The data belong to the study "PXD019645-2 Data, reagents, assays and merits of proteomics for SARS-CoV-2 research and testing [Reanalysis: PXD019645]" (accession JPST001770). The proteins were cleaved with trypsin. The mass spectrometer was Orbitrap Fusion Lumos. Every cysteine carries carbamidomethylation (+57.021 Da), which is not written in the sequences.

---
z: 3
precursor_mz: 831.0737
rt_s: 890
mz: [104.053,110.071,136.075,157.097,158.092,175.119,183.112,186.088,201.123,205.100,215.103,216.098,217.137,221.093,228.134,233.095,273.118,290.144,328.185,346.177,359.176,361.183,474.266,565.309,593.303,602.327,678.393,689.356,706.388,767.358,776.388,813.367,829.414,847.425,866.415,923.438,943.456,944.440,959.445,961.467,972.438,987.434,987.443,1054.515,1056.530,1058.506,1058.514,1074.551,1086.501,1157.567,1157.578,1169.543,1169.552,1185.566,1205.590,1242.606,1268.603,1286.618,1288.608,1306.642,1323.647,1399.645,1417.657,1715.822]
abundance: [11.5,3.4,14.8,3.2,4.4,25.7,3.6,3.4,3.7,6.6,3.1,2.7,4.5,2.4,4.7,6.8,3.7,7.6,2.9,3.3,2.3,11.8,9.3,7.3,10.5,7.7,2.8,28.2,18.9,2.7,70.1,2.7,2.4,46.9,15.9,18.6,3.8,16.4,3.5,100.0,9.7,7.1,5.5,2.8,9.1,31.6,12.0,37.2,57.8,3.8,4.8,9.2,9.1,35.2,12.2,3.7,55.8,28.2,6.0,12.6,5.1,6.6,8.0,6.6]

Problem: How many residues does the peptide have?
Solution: 22 residues long.

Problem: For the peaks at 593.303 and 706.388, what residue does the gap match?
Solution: Between the peaks lies a gap of 113.085, matching leucine or isoleucine (L/I), for which the residue mass is 113.084.

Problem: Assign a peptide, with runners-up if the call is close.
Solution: VDLQHLCGYVTMLNASSQLADR
Confidence: very high

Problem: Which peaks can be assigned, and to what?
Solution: 104.053 [immonium M] | 110.071 [immonium H] | 136.075 [immonium Y] | 158.092 [y1-NH3] | 175.119 [y1] | 183.112 [internal VT-H2O] | 186.088 [internal NA] | 201.123 [internal VT] | 205.100 [internal TM-CO] | 215.103 [b2] | 216.098 [internal SQ] | 221.093 [internal GY] | 228.134 [internal LN] | 233.095 [internal TM] | 273.118 [y2-NH3] | 290.144 [y2] | 328.185 [b3] | 346.177 [internal TML] | 359.176 [internal MLN] | 361.183 [y3] | 474.266 [y4] | 565.309 [a5] | 593.303 [b5] | 602.327 [y5] | 678.393 [a6] | 689.356 [y6] | 706.388 [b6] | 776.388 [y7] | 829.414 [y8-H2O] | 847.425 [y8] | 866.415 [b7] | 923.438 [b8] | 943.456 [y9-H2O] | 944.440 [y9-NH3] | 961.467 [y9] | 1058.506 [a9] | 1074.551 [y10] | 1086.501 [b9] | 1157.578 [a10] | 1185.566 [b10] | 1205.590 [y11] | 1268.603 [b11-H2O] | 1286.618 [b11] | 1306.642 [y12] | 1399.645 [b12-H2O] | 1417.657 [b12] | 1715.822 [b15]

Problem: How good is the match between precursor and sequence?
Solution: By calculation the m/z is 831.0738, which means an error of -0.1 ppm.

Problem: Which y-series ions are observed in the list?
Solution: y1, y2, y3, y4, y5, y6, y7, y8, y9, y10, y11 and y12.

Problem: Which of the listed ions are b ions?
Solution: b2, b3, b5, b6, b7, b8, b9, b10, b11, b12 and b15.

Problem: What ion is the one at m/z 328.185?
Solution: The peak at m/z 328.185 is assigned to b3, which represents the first 3 residues (VDL), charge 1+.